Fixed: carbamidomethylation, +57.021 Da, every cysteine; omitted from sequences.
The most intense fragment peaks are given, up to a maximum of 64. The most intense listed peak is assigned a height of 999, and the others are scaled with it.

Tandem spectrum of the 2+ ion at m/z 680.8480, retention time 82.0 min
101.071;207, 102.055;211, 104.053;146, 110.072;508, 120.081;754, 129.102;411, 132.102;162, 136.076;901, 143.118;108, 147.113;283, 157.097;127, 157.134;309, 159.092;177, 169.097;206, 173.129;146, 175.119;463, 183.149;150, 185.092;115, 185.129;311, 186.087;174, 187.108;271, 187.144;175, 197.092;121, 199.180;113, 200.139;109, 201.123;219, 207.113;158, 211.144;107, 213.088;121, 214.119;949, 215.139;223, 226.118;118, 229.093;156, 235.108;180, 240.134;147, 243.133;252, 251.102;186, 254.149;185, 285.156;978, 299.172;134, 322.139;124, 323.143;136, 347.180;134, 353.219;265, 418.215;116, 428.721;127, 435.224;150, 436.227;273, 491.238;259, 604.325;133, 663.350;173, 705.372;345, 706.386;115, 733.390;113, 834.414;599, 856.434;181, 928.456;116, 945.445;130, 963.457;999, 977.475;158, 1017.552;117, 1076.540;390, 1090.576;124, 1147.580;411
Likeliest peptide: VNALEETINAMR
Posterior probability: 99%
Chemical formula: C56H97N17O20S
Theoretical neutral mass: 1359.6816 Da
Error: -0.1 ppm
Explained intensity: 38%
Bond coverage: 8 of 11
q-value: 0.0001
Source protein: WD-repeat protein (GL50803_0016500, A8BA42)
Position in protein: 235-246
Organism: Giardia intestinalis
Order not shown by the fragments: V1-N2, N9-M11
Ion assignments:
102.055: immonium E
104.053: immonium M
175.119: y1
197.092: b2-NH3
214.119: b2
285.156: b3
299.172: int. NAL
491.238: y4
604.325: y5
705.372: y6
834.414: y7
945.445: y8-H2O
963.457: y8
1076.540: y9
1147.580: y10

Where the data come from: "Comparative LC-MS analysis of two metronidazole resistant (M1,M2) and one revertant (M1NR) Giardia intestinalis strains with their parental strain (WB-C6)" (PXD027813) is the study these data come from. The specimen is from Giardia lamblia ATCC 50803. Sample details: material: trophozoite cells; medium: TYI-S-33; strain: WB-C6; genotype: parental, metronidazole sensitive. Protein digestion was performed with trypsin. The mass spectrometer used was Q Exactive Plus, with HCD as the fragmentation method.